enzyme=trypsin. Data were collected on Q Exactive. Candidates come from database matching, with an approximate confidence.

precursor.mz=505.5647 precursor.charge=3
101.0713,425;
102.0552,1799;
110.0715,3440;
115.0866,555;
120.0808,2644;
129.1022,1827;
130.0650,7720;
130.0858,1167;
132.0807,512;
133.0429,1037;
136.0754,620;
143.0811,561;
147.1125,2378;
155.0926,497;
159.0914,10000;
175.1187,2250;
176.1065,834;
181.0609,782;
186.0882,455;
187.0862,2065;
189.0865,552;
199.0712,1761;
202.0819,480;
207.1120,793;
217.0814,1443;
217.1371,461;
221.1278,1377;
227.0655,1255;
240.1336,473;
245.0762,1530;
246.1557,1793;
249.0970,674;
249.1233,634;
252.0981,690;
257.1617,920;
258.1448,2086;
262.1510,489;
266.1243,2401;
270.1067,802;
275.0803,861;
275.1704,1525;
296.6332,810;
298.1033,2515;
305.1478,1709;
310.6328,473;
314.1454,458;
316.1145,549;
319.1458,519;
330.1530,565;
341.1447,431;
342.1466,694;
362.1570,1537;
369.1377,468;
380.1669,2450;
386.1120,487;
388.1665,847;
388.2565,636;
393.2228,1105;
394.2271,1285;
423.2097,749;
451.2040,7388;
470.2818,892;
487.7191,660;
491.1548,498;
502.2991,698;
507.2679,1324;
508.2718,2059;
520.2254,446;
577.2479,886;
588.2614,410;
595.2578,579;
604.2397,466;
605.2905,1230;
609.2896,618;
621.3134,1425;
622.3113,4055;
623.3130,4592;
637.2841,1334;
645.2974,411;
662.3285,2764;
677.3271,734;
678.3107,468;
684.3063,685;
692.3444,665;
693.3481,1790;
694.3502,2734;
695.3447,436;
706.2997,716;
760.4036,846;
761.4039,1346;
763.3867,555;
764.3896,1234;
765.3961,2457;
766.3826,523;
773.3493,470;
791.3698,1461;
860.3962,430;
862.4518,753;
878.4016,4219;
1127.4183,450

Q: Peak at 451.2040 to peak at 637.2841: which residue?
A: Gap of 186.0801 observed, consistent with residue mass 186.0793 for tryptophan (W).

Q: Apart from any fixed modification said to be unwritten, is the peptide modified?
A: Yes, this peptide has carbamidomethylation on C8.

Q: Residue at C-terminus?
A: Lysine (K).

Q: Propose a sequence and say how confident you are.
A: HQNAWSEC(+57.02)NIQK
Confidence: 99%

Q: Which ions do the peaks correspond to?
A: 101.07 is imm Q, 102.06 is imm E, 110.07 is imm H, 129.10 is y1-H2O, 130.09 is y1-NH3, 133.04 is imm C(cam), 147.11 is y1, 159.09 is imm W, 249.10 is b2-NH3, 257.16 is y2-H2O, 258.14 is y2-NH3, 266.12 is b2, 275.17 is y2, 310.63 is b5-NH3++, 314.15 is int(QNA), 319.15 is b5++, 362.16 is b3-H2O, 380.17 is b3, 388.17 is int(C(+57.02)NI), 388.26 is y3, 423.21 is a4, 451.20 is b4, 491.15 is int(SEC(+57.02)N), 502.30 is y4, 609.29 is a5, 637.28 is b5, 645.30 is y5-NH3, 662.33 is y5, 706.30 is b6-H2O, 791.37 is y6, 860.40 is y7-H2O, 878.40 is y7
Likely co-fragmented peptide: EDAANNFAR [z=2] - 175.12 is y1, 245.08 is b2, 246.16 is y2, 316.11 is b3, 393.22 is y3, 507.27 is y4, 621.31 is y5, 692.34 is y6, 763.39 is y7